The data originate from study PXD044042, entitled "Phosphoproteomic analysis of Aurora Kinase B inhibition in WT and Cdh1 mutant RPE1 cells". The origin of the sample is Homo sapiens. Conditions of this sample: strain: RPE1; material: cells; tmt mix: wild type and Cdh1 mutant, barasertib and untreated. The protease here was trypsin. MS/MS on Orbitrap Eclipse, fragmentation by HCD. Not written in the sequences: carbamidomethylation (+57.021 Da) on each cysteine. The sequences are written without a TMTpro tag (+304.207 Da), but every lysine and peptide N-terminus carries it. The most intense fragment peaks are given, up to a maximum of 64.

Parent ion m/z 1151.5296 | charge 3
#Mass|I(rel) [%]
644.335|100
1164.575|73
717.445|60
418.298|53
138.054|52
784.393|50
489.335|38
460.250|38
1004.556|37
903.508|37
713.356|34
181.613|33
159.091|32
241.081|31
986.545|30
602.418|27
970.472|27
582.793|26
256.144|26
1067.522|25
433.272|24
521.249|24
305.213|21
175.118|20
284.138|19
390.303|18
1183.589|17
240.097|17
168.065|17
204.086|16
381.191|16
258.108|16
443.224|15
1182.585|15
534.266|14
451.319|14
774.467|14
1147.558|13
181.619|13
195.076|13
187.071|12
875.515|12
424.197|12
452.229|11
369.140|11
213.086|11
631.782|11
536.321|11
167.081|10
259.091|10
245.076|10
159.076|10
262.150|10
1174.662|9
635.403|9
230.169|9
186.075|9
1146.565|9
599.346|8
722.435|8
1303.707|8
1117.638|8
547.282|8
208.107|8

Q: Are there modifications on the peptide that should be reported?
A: Yes, it carries phosphorylation on S22.

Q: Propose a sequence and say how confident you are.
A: LALDGETLGEEEQEDEQPPWAS(ph)PSPTSR
Confidence in the match: 0.99

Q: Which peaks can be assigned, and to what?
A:
m/z 159.076: int. GE-CO
m/z 159.091: Imm-W
m/z 175.118: y1
m/z 187.071: int. GE
m/z 240.097: int. EQ-H2O
m/z 241.081: int. EE-H2O
m/z 245.076: int. ED
m/z 256.144: int. PW-CO
m/z 258.108: int. EQ
m/z 259.091: int. EE
m/z 262.150: y2
m/z 284.138: int. PW
m/z 305.213: cleaved tag
m/z 381.191: int. PPW
m/z 390.303: a1
m/z 418.298: b1
m/z 443.224: y4-NH3
m/z 452.229: int. PPWA
m/z 460.250: y4
m/z 489.335: b2
m/z 534.266: y10-H3PO4^2
m/z 547.282: y5
m/z 582.793: y11-H3PO4^2
m/z 602.418: b3
m/z 631.782: y11^2
m/z 644.335: y6
m/z 713.356: y7-H3PO4
m/z 717.445: b4
m/z 774.467: b5
m/z 784.393: y8-H3PO4
m/z 875.515: a6
m/z 903.508: b6
m/z 970.472: y9-H3PO4
m/z 986.545: b7-H2O
m/z 1004.556: b7
m/z 1067.522: y10-H3PO4
m/z 1117.638: b8
m/z 1164.575: y11-H3PO4
m/z 1174.662: b9
m/z 1303.707: b10

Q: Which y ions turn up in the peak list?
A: y1, y2, y4, y5, y6 and y11.

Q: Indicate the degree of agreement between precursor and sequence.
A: The calculated m/z is 1151.5282, so the error is +1.2 ppm.

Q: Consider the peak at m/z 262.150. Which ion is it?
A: The peak at m/z 262.150 comes from y2, that is, the last 2 residues (SR), charge 1+.

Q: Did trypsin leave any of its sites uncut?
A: None.